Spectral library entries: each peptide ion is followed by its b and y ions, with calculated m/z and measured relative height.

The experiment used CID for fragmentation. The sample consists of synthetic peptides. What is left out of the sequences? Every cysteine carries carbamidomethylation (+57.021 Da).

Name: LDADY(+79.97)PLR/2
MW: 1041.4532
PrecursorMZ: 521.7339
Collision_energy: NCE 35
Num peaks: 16
175.119 50 y1
229.118 380 b2
288.203 10 y2
300.155 110 b3
314.646 10 y4++
372.160 20 y5++
385.256 360 y3
407.678 999 y6++
415.182 260 b4
465.192 140 y7++
628.285 500 y4
658.212 140 b5
743.312 420 y5
814.349 869 y6
868.349 40 b7
929.376 200 y7

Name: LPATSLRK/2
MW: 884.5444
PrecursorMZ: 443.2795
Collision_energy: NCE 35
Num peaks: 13
211.144 60 b2
282.181 30 b3
303.214 10 y2
338.211 60 y6++
370.227 30 b7++
383.229 20 b4
386.737 999 y7++
416.298 30 y3
503.330 60 y4
604.378 110 y5
675.415 220 y6
739.446 30 b7
772.468 50 y7

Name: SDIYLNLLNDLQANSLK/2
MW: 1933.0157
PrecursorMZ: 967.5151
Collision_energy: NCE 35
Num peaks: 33
316.150 40 b3
347.229 93 y3
444.743 40 y8++
461.272 186 y4
479.214 93 b4
532.309 373 y5
558.306 27 y10++
592.298 146 b5
660.367 346 y6
671.870 40 y12++
706.341 120 b6
728.412 40 y13++
773.452 213 y7
809.944 186 y14++
819.425 386 b7
866.486 80 y15++
888.479 413 y8
923.999 40 y16++
932.509 306 b8
1002.521 999 y9
1046.552 93 b9
1115.605 813 y10
1161.579 120 b10
1228.690 293 y11
1274.663 173 b11
1342.733 493 y12
1402.721 213 b12
1455.817 146 y13
1473.758 120 b13
1587.801 80 b14
1618.880 27 y14
1674.833 27 b15
1787.917 67 b16

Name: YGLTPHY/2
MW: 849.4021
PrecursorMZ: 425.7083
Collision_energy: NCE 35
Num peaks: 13
182.081 130 y1
221.092 320 b2
315.666 30 y5++
319.140 160 y2
334.176 160 b3
335.171 70 b6++
344.177 20 y6++
416.193 999 y3
435.224 60 b4
517.241 380 y4
630.325 350 y5
669.336 130 b6
687.346 300 y6

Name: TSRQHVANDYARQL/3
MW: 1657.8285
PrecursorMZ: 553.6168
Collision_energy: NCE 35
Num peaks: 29
305.656 408 b5++
345.188 28 b3
355.191 999 b6++
383.198 28 y6++
390.709 661 b7++
416.262 28 y3
440.220 98 y7++
447.731 267 b8++
473.247 98 b4
475.738 42 y8++
487.299 113 y4
505.244 999 b9++
525.272 239 y9++
586.776 28 b10++
593.802 70 y10++
610.306 774 b5
622.294 14 b11++
650.362 591 y5
657.831 28 y11++
700.345 14 b12++
709.374 141 b6
735.882 56 y12++
765.389 253 y6
779.398 42 y13++
780.411 56 b7
879.432 549 y7
950.469 774 y8
1009.481 14 b9
1049.537 70 y9

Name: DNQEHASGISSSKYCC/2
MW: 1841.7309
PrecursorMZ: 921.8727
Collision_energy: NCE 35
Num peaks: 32
339.079 150 y2
358.136 30 b3
487.178 60 b4
502.142 120 y3
502.712 30 y8++
607.258 50 b12++
624.237 220 b5
630.237 140 y4
678.787 160 y12++
695.274 410 b6
717.269 190 y5
743.308 110 y13++
752.837 160 b14++
782.306 200 b7
804.302 210 y6
807.338 70 y14++
832.852 549 b15++
839.328 150 b8
864.359 999 y15++
891.333 709 y7
952.412 569 b9
1004.418 100 y8
1039.444 150 b10
1061.439 270 y9
1126.476 70 b11
1148.471 470 y10
1213.508 60 b12
1219.508 330 y11
1341.603 260 b13
1356.567 220 y12
1485.610 40 y13
1504.666 50 b14

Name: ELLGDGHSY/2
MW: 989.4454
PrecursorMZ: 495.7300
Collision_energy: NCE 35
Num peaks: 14
182.081 30 y1
243.134 130 b2
269.113 30 y2
356.218 60 b3
374.667 869 y7++
405.193 10 b8++
406.172 50 y3
413.239 10 b4
463.194 549 y4
528.266 20 b5
578.221 240 y5
635.242 999 y6
748.326 320 y7
809.379 20 b8

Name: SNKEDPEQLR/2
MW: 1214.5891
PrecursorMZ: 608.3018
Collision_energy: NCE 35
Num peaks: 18
175.119 10 y1
202.082 10 b2
288.203 20 y2
330.177 40 b3
416.262 60 y3
459.220 140 b4
507.764 360 y8++
521.246 10 b9++
545.304 10 y4
564.786 40 y9++
574.247 509 b5
642.357 999 y5
757.384 300 y6
800.342 30 b7
886.427 400 y7
928.401 20 b8
1014.521 50 y8
1041.485 30 b9

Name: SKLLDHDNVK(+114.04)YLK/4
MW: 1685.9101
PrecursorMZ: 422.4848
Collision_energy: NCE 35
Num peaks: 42
130.602 10 y2++
147.113 450 y1
212.134 20 y3++
216.134 210 b2
221.655 30 b4++
260.197 370 y2
270.477 20 b7+++
279.168 30 b5++
293.508 20 y6+++
308.491 20 b8+++
329.218 60 b3
331.850 100 y7+++
333.203 150 y4++
341.514 20 b9+++
347.698 130 b6++
377.537 120 y8+++
382.737 130 y5++
405.211 350 b7++
415.879 100 y9+++
423.260 30 y3
439.758 50 y6++
442.302 70 b4
453.574 120 y10+++
462.233 450 b8++
476.581 440 b11+++
491.268 709 y11+++
497.272 390 y7++
511.767 689 b9++
514.275 999 b12+++
533.967 50 y12+++
557.329 150 b5
565.801 90 y8++
623.315 130 y9++
632.836 220 b10++
665.398 240 y4
679.857 320 y10++
694.388 10 b6
714.367 230 b11++
736.399 10 y11++
764.466 10 y5
809.415 20 b7
1022.527 20 b9

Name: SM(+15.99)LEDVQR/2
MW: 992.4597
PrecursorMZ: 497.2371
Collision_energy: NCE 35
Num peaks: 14
175.119 70 y1
235.075 500 b2
303.178 140 y2
348.159 210 b3
380.203 30 y6++
402.246 110 y3
453.721 150 y7++
477.201 120 b4
517.273 280 y4
592.228 70 b5
646.315 529 y5
691.297 70 b6
759.400 999 y6
819.355 50 b7